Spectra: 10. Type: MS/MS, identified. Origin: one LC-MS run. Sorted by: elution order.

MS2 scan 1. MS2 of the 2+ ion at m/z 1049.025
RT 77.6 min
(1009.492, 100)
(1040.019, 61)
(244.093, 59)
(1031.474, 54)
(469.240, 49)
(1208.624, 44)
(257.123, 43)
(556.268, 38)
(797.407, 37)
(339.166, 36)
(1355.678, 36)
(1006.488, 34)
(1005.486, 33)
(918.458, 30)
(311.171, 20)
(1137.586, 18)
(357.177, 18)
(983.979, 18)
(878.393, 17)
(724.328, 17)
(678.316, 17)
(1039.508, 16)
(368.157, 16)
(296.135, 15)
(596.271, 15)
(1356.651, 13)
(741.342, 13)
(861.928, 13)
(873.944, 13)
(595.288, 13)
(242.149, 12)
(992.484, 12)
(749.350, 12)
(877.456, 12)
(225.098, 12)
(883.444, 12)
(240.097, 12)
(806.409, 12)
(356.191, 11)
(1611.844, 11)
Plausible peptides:
#1 ENLQQQFAKPDIQSHAEL with an M+1 precursor: firm, 99%
Modifications: none; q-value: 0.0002; Protein match: procollagen-proline 3-dioxygenase (NEMVEDRAFT_v1g182009, A7RU51)
What each peak is:
m/z 1009.49: y9
m/z 1040.02: p-NH3 2+
m/z 244.09: b2
m/z 469.24: y4
m/z 1208.62: y11
m/z 257.12: QQ internal
m/z 556.27: y5
m/z 797.41: y7
m/z 339.17: b3-H2O
m/z 1355.68: y12
m/z 918.46: b16 2+
m/z 1137.59: y10
m/z 357.18: b3
m/z 724.33: b6-NH3
m/z 678.32: PDIQSH internal
m/z 1039.51: p-H2O 2+
m/z 296.14: SHA internal
m/z 596.27: b5-NH3
m/z 741.34: b6
m/z 861.93: y15-NH3 2+
m/z 873.94: b15-H2O 2+
m/z 595.29: b5-H2O
m/z 242.15: LQ internal
m/z 992.48: y9-NH3
m/z 225.10: SH internal
m/z 806.41: y14 2+
m/z 356.19: NLQ internal
m/z 1611.84: y14

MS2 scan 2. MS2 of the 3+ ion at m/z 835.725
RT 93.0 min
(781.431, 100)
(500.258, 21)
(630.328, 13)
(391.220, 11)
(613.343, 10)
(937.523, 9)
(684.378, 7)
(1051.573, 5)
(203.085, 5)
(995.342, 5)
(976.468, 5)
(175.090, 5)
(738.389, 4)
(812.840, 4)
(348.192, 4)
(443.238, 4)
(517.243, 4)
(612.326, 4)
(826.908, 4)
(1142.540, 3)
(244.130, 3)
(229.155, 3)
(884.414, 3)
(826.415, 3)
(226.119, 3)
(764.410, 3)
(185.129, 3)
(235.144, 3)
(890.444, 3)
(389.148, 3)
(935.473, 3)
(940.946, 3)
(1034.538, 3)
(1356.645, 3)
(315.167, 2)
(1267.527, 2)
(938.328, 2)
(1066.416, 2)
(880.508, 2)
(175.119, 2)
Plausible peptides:
#1 AMADKLPYGC(cam)C(cam)WNGVPAIGPNGR with an M+1 precursor: firm, 99%
Modifications: carbamidomethylation on C10 and carbamidomethylation on C11; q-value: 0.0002; Protein match: ShKT domain-containing protein (NEMVEDRAFT_v1g241766, A7RZH9)
What each peak is:
m/z 781.43: y8
m/z 500.26: y5
m/z 630.33: b6
m/z 391.22: y8 2+
m/z 613.34: y6
m/z 937.52: y10
m/z 684.38: y7
m/z 1051.57: y11
m/z 203.09: b2
m/z 175.09: a2
m/z 812.84: b14 2+
m/z 443.24: y4
m/z 517.24: b5
m/z 1142.54: y21-H2O 2+
m/z 244.13: DK internal
m/z 764.41: y8-NH3
m/z 185.13: AI internal
m/z 890.44: b8
m/z 389.15: b4
m/z 1034.54: y11-NH3
m/z 315.17: ADK internal
m/z 1267.53: b11
m/z 880.51: y9
m/z 175.12: y1

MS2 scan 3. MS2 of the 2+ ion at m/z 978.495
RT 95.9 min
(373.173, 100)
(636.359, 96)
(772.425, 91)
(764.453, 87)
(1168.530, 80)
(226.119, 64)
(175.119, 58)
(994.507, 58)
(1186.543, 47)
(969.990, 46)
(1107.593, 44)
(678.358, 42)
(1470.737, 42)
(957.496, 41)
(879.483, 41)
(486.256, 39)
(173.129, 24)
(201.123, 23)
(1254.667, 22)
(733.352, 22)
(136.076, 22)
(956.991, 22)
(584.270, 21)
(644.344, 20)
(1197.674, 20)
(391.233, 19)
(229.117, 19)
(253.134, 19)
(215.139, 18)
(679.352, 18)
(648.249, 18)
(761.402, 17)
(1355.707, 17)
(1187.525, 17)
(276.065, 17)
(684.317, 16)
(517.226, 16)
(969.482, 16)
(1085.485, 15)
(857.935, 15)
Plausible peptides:
#1 (carb)-TVELDTFLDDKPVQHR: good, 85%
Modifications: carbamylation on the N-terminus; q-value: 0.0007; Protein match: Gelsolin-like domain-containing protein (NEMVEDRAFT_v1g243391, A7S7K4)
What each peak is:
m/z 373.17: b3
m/z 636.36: y5
m/z 764.45: y6
m/z 226.12: b2-H2O
m/z 175.12: y1
m/z 994.51: y8
m/z 969.99: p-NH3 2+
m/z 1107.59: y9
m/z 678.36: y11 2+
m/z 1470.74: y12
m/z 879.48: y7
m/z 486.26: b4
m/z 201.12: VE-CO internal
m/z 1254.67: y10
m/z 229.12: VE internal
m/z 1355.71: y11
m/z 684.32: b6-H2O
m/z 969.48: p-H2O 2+

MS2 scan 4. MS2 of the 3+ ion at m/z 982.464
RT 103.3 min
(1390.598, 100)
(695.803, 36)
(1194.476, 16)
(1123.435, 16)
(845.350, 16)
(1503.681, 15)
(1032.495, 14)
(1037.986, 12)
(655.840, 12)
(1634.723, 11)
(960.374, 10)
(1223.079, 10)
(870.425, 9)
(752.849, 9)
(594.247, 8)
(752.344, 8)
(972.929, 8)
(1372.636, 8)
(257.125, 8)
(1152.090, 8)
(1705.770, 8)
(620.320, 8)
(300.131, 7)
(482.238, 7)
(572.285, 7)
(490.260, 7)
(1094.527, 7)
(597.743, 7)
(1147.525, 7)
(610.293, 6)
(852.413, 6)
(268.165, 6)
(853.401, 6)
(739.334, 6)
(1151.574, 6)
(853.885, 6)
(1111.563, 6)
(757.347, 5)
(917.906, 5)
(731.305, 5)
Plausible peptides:
#1 TVGGGQGAEILQQAMLPVAYDNHC(cam)MQR with an M+1 precursor: firm, 99%
Modifications: carbamidomethylation on C24; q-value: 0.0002; Protein match: Peptidase S1 domain-containing protein (NEMVEDRAFT_v1g26281, A7S377)
What each peak is:
m/z 1390.60: y11
m/z 695.80: y11 2+
m/z 1194.48: y9
m/z 1123.44: y8
m/z 845.35: y6
m/z 1503.68: y12
m/z 1037.99: y17 2+
m/z 1634.72: y13
m/z 960.37: y7
m/z 1223.08: y21 2+
m/z 870.43: b10
m/z 752.85: y12 2+ isotope
m/z 594.25: y4
m/z 752.34: y12 2+
m/z 972.93: y16-NH3 2+
m/z 1372.64: y25 2+
m/z 257.13: QQ internal
m/z 1705.77: y14
m/z 300.13: GGGQ internal
m/z 482.24: b6-H2O
m/z 1094.53: y18 2+
m/z 597.74: y9 2+
m/z 610.29: b8-H2O
m/z 852.41: b10-H2O
m/z 268.17: PVA internal
m/z 739.33: b9-H2O
m/z 1111.56: b12
m/z 757.35: b9
m/z 731.31: y5

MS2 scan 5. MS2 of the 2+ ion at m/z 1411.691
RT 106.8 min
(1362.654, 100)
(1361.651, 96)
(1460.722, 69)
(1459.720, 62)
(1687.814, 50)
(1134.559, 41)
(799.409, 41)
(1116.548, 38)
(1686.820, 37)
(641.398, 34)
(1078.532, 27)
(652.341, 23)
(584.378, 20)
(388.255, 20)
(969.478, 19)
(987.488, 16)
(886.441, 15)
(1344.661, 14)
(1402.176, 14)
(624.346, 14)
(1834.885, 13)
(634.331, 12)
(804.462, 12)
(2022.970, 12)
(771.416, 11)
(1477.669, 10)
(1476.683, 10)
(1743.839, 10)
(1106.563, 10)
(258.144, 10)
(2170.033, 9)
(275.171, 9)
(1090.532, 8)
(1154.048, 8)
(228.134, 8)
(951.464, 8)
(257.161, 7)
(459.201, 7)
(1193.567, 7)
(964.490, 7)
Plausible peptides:
#1 AGVISSHFSTFPLDPADNC(cam)YGPVLQK with an M+2 precursor: firm, 99%
Modifications: carbamidomethylation on C19; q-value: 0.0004; Protein match: VWFA domain-containing protein (NEMVEDRAFT_v1g242423, A7S2L7)
What each peak is:
m/z 1362.65: y12 isotope
m/z 1361.65: y12
m/z 1460.72: b14 isotope
m/z 1459.72: b14
m/z 1687.81: y15 isotope
m/z 1134.56: b11
m/z 799.41: b8
m/z 1116.55: b11-H2O
m/z 1686.82: y15
m/z 641.40: y6
m/z 1078.53: y9
m/z 652.34: b7
m/z 584.38: y5
m/z 388.26: y3
m/z 969.48: b10-H2O
m/z 987.49: b10
m/z 886.44: b9
m/z 1402.18: p-NH3 2+
m/z 624.35: a7
m/z 634.33: b7-H2O
m/z 804.46: y7
m/z 771.42: a8
m/z 1476.68: y13
m/z 1106.56: a11
m/z 258.14: y2-NH3
m/z 275.17: y2
m/z 228.13: b3
m/z 257.16: y2-H2O
m/z 459.20: SSHF internal
m/z 1193.57: y10
m/z 964.49: y8

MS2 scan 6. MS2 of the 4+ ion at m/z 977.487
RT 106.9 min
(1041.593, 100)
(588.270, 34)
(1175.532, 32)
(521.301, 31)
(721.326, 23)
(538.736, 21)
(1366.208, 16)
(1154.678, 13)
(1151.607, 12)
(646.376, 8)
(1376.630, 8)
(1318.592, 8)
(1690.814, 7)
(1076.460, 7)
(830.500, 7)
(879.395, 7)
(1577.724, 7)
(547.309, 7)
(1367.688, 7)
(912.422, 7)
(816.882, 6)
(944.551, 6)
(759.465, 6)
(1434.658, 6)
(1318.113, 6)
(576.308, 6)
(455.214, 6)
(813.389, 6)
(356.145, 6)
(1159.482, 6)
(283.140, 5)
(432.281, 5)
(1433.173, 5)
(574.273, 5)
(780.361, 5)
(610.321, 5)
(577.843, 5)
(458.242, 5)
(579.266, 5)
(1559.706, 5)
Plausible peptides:
#1 HKNPEDPEEVPGGFVSDC(cam)NKDSLTVIPNALVDITAK with an M+1 precursor: good, 90%
Modifications: carbamidomethylation on C18; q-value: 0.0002; Protein match: Probable glutamine--tRNA ligase (NEMVEDRAFT_v1g167786, A7S8N2)
What each peak is:
m/z 1041.59: y10
m/z 588.27: b10 2+
m/z 1175.53: b10
m/z 521.30: y10 2+
m/z 721.33: b6
m/z 538.74: b9 2+
m/z 1366.21: y26 2+
m/z 1154.68: y11
m/z 646.38: y6
m/z 1376.63: b25 2+
m/z 1318.59: b24-NH3 2+
m/z 1076.46: b9
m/z 830.50: y8
m/z 547.31: y5
m/z 816.88: b15 2+
m/z 759.47: y7
m/z 455.21: PEEV internal
m/z 356.15: PEE internal
m/z 283.14: PNA internal
m/z 432.28: y4
m/z 1433.17: b26 2+
m/z 610.32: PNALVD internal
m/z 577.84: y11 2+
m/z 458.24: PGGFV internal
m/z 579.27: b10-H2O 2+

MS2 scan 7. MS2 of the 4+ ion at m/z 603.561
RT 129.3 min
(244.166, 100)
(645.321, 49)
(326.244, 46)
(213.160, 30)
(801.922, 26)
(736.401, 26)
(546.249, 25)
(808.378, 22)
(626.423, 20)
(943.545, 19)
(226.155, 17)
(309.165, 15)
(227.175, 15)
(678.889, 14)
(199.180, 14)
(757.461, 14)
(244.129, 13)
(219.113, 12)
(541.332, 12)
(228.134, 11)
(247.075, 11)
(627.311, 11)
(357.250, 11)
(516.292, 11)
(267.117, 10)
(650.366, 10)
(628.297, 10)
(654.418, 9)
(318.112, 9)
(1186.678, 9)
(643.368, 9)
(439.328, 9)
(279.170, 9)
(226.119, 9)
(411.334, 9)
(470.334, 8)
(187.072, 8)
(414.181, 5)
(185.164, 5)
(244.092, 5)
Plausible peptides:
#1 SSKDQVYMDAVDKWMGVLLPK with an M+1 precursor: firm, 99%
Modifications: none; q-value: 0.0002; Protein match: Beta-galactosidase (NEMVEDRAFT_v1g161675, A7RQV8)
What each peak is:
m/z 244.17: y2
m/z 645.32: b6
m/z 326.24: VLL internal
m/z 213.16: VL internal
m/z 801.92: y14 2+
m/z 736.40: y13 2+
m/z 546.25: b5
m/z 808.38: b7
m/z 626.42: y6
m/z 943.55: y8
m/z 226.16: y2-H2O
m/z 227.18: LL internal
m/z 678.89: y12 2+
m/z 199.18: LL-CO internal
m/z 757.46: y7
m/z 244.13: KD internal
m/z 228.13: QV internal
m/z 247.08: MD internal
m/z 627.31: b6-H2O
m/z 357.25: y3
m/z 628.30: b6-NH3
m/z 318.11: MDA internal
m/z 1186.68: y10
m/z 643.37: y11 2+
m/z 470.33: y4
m/z 187.07: DA internal
m/z 185.16: VL-CO internal
m/z 244.09: DQ internal

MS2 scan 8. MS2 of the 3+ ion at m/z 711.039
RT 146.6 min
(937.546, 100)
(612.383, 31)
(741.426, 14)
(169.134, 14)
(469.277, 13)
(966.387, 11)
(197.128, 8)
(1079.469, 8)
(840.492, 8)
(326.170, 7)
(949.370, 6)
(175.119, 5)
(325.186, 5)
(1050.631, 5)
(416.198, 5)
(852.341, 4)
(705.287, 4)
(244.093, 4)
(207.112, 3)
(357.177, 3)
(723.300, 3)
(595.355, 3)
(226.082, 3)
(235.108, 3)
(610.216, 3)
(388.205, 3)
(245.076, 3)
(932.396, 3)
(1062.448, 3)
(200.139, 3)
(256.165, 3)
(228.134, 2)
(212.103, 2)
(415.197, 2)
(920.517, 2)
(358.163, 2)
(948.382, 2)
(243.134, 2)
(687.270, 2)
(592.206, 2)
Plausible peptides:
#1 FSMDELENILPVEPNLLR with an M+2 precursor: firm, 99%
Modifications: none; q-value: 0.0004; Protein match: EF-hand domain-containing protein (NEMVEDRAFT_v1g240187, A7RRJ7)
What each peak is:
m/z 937.55: y8
m/z 612.38: y5
m/z 741.43: y6
m/z 169.13: PV-CO internal
m/z 469.28: y8 2+
m/z 966.39: b8
m/z 197.13: PV internal
m/z 1079.47: b9
m/z 840.49: y7
m/z 326.17: PVE internal
m/z 175.12: y1
m/z 325.19: PNL internal
m/z 1050.63: y9
m/z 852.34: b7
m/z 705.29: b6-H2O
m/z 244.09: EN internal
m/z 207.11: a2
m/z 357.18: LEN internal
m/z 723.30: b6
m/z 595.36: y5-NH3
m/z 226.08: EN-H2O internal
m/z 235.11: b2
m/z 610.22: b5
m/z 245.08: DE internal
m/z 1062.45: b9-NH3
m/z 200.14: NI-CO internal
m/z 228.13: NI internal
m/z 212.10: PN internal
m/z 920.52: y8-NH3
m/z 358.16: DEL internal
m/z 948.38: b8-H2O
m/z 243.13: EL internal
m/z 592.21: b5-H2O

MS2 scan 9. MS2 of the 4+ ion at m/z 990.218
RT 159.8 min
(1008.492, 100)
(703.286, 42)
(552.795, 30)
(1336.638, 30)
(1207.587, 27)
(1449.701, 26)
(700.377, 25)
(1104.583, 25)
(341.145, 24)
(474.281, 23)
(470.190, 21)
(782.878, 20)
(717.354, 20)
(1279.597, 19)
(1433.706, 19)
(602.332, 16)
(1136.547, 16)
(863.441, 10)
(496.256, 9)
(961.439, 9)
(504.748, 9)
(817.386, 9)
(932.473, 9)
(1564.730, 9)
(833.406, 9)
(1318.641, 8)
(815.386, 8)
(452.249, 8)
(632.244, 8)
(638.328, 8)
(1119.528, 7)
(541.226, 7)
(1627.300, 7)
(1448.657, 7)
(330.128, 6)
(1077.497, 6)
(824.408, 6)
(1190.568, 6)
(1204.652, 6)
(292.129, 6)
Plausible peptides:
#1 RIGFPEYQLVDDMIQC(cam)VNFLAEEEDKLPNEEASG with an M+2 precursor: good, 85%
Modifications: carbamidomethylation on C16; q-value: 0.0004; Protein match: Arginine kinase 1 (NEMVEDRAFT_v1g79604, A7RER2)
What each peak is:
m/z 703.29: y7
m/z 552.80: b9 2+
m/z 700.38: b6
m/z 1104.58: b9
m/z 341.15: PNE internal
m/z 474.28: b4
m/z 470.19: PNEE internal
m/z 782.88: b13 2+
m/z 717.35: b12 2+
m/z 1433.71: b12
m/z 602.33: b10 2+
m/z 863.44: b7
m/z 496.26: b8 2+
m/z 1564.73: b13
m/z 541.23: PNEEA internal
m/z 1627.30: b27 2+
m/z 330.13: VDD internal

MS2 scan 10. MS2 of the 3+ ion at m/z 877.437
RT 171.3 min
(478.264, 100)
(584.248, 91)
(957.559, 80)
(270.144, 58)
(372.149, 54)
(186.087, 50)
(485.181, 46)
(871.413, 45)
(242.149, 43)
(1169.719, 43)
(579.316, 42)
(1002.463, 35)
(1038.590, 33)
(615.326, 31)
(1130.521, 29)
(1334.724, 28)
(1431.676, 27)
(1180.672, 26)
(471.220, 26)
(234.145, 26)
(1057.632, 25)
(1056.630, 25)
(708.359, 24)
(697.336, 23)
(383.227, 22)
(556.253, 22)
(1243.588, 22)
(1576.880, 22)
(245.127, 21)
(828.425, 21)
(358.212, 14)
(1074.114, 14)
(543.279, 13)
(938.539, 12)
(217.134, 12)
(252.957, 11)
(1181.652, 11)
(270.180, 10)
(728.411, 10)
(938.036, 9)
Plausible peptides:
#1 NAADVPFLWAISTLQMYETPFSK with an M+1 precursor: firm, 99%
Modifications: none; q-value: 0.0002; Protein match: Uncharacterized protein (NEMVEDRAFT_v1g243682, A7S917)
What each peak is:
m/z 478.26: y4
m/z 372.15: b4
m/z 186.09: b2
m/z 871.41: y7
m/z 242.15: LQ internal
m/z 579.32: y5
m/z 1002.46: y8
m/z 615.33: PFLWA internal
m/z 1130.52: y9
m/z 1431.68: y12
m/z 471.22: b5
m/z 234.15: y2
m/z 708.36: y6
m/z 697.34: b7-H2O
m/z 1243.59: y10
m/z 245.13: PF internal
m/z 828.43: b8
m/z 358.21: PFL internal
m/z 217.13: PF-CO internal
m/z 728.41: PFLWAI internal

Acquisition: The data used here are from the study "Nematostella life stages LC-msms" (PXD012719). The sample was taken from Nematostella vectensis. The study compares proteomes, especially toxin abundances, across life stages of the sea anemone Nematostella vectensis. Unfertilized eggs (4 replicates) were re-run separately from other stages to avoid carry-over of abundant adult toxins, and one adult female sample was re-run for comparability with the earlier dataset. The proteins were cleaved with trypsin. Tandem mass spectra were obtained on Q Exactive by means of HCD fragmentation.